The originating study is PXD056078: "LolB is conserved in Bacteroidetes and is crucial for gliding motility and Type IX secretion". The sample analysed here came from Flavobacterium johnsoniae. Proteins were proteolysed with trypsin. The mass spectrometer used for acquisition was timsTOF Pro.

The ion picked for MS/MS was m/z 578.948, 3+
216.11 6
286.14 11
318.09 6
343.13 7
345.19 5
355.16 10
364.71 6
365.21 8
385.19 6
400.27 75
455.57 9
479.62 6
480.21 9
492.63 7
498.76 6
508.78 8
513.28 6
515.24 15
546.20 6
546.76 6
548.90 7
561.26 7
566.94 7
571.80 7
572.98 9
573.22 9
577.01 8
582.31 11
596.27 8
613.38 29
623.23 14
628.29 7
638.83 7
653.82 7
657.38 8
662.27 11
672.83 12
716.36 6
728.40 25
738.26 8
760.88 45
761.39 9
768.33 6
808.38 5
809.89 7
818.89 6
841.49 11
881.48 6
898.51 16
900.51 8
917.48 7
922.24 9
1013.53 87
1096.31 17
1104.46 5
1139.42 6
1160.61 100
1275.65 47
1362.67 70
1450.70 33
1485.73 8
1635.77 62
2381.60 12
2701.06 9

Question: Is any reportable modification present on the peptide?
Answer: Yep: deamidation on N8.

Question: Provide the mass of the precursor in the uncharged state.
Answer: 1733.822 Da = 3 × (m/z − 1.00728).

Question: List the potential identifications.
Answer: VDASSDFN[Deamidated]GIDNVPKR [very strong, 99%]

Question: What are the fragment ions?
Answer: [(286.14, "b3"), (355.16, "b4-H2O"), (364.71, "y6++"), (400.27, "y3"), (498.76, "y9-NH3++"), (571.80, "y10-H2O++"), (613.38, "y5"), (672.83, "y12-H2O++"), (716.36, "y13-H2O++"), (728.40, "y6"), (760.88, "y14++"), (841.49, "y7"), (881.48, "y8-NH3"), (898.51, "y8"), (1013.53, "y9"), (1104.46, "b11-H2O"), (1160.61, "y10"), (1275.65, "y11"), (1362.67, "y12"), (1635.77, "y15")]